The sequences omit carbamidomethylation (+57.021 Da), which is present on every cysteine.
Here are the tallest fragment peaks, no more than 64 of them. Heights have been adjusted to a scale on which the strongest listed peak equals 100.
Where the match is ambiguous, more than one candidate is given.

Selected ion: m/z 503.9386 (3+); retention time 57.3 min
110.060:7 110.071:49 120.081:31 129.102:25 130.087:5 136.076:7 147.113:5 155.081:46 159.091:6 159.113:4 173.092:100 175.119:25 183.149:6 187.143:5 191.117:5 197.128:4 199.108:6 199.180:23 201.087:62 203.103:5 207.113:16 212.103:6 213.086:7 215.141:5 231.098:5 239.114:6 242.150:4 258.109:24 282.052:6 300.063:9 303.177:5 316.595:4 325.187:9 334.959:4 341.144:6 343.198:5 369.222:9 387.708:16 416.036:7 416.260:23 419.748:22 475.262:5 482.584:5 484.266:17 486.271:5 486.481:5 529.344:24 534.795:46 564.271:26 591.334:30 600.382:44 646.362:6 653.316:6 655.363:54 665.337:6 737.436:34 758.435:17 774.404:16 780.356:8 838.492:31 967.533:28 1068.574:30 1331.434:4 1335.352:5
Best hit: AEGALTETHAILQR
Match confidence: 0.99
Modifications: none
Formula: C64H108N20O22
Mass error: -0.5 ppm
Explained intensity: 67%
Bonds covered: 12 of 13
Source protein: Flagellin (hag, P02968)
Position in protein: 76-89
Species: Bacillus subtilis
Termini: one end was not made by the enzyme
Assignments: a2 173.092 | b2 201.087 | y12++ 655.363 | H immonium 110.071 | y9++ 534.795 | y5 600.382 | y6 737.436 | y7 838.492 | y9 1068.574 | y10++ 591.334 | y8 967.533 | y1 175.119 | b3 258.109 | y4 529.344 | y3 416.260 | y7++ 419.748 | y8++ 484.266 | y6++ 369.222 | int. TE-H2O 213.086 | int. TH 239.114 | y12-H2O++ 646.362 | int. LT 215.141 | int. TE-CO 203.103 | int. GALT 343.198 | int. LT-CO 187.143 | y8-H2O++ 475.262 | y2 303.177 | int. TE 231.098 | int. LT-H2O 197.128 | int. LQ 242.150

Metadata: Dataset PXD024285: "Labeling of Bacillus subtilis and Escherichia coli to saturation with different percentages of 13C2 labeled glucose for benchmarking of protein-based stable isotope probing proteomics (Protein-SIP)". Organisms in this study: Escherichia coli and Bacillus subtilis subsp. subtilis 6051-HGW. Peptides were generated by digestion with trypsin. Recorded with HCD fragmentation (instrument: Q Exactive Plus).